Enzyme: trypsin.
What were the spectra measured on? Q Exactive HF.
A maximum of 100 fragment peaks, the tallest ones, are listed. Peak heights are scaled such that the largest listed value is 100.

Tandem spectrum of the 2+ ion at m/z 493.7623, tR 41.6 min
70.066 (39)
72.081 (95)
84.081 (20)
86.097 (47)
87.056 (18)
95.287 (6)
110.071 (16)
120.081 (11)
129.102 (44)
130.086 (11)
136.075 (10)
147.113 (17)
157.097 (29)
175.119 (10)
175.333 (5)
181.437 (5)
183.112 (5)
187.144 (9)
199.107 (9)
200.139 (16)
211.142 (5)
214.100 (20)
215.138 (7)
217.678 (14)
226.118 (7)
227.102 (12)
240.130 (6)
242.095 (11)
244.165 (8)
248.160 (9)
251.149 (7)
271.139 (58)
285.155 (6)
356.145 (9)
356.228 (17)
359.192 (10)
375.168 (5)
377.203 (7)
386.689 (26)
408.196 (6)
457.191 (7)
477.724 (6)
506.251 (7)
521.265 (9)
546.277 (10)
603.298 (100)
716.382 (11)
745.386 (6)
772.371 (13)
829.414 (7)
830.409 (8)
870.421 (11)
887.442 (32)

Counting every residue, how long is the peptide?
Its length is 9 residues.

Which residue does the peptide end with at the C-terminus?
Lysine, symbol K.

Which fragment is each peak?
- 147.11: y1 +K
- 248.16: y2 +T
- 377.20: y3 +E
- 603.30: y5 +PE
- 716.38: y6 +L
- 887.44: y8 +GN
- 157.10: b2 +VG
- 271.14: b3 +N
- 130.09: y1-NH3
- 359.19: y3-H2O
- 870.42: y8-NH3
- 129.10: a2
- 199.11: int(PE-CO)
- 211.14: int(LP)
- 227.10: int(PE)
- 285.16: int(GNL)
- 356.15: int(PEE)
- 457.19: int(PEET)
- 70.07: immonium P
- 72.08: immonium V
- 84.08: immonium K-NH3
- 86.10: immonium L/I
- 87.06: immonium N

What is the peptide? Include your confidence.
VGNLPEETK [very high]